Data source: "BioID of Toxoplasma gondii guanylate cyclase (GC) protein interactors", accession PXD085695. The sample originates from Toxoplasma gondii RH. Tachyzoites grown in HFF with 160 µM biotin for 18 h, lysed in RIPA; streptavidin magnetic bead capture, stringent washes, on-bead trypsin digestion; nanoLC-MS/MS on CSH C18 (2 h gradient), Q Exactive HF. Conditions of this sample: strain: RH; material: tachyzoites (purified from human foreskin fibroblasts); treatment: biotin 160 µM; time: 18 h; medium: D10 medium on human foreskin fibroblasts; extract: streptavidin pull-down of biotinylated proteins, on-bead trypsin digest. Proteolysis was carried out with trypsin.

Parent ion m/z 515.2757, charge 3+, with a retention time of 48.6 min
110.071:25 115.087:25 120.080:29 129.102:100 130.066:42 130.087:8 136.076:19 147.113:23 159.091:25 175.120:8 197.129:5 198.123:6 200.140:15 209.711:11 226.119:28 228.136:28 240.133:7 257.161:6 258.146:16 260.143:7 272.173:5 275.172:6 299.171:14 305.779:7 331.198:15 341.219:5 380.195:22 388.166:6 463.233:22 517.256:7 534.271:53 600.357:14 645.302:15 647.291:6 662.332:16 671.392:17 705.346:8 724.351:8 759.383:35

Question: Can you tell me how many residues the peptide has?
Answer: Peptide length = 14 residues.

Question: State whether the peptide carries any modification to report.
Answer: No, there is none to report.

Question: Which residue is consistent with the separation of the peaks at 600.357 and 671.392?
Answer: Peak-to-peak difference 71.035; matches alanine (A), residue mass 71.037.

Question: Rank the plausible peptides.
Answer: MKLNLANPQAGMQK
Chance of being right: 0.99

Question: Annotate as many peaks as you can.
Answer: 129.102 = y1-H2O | 130.087 = y1-NH3 | 147.113 = y1 | 257.161 = y2-H2O | 258.146 = y2-NH3 | 260.143 = b2 | 275.172 = y2 | 299.171 = NLA internal | 341.219 = LNL internal | 380.195 = y7++ | 388.166 = QAGM internal | 463.233 = y4 | 534.271 = y5 | 600.357 = b5 | 645.302 = y6-NH3 | 662.332 = y6 | 671.392 = b6 | 759.383 = y7

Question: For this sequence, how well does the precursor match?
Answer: Compared with the calculated m/z (515.2743), the error amounts to +2.7 ppm.

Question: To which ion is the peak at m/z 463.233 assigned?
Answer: Peak at m/z 463.233, assigned y4: the last 4 residues (GMQK), charge 1+.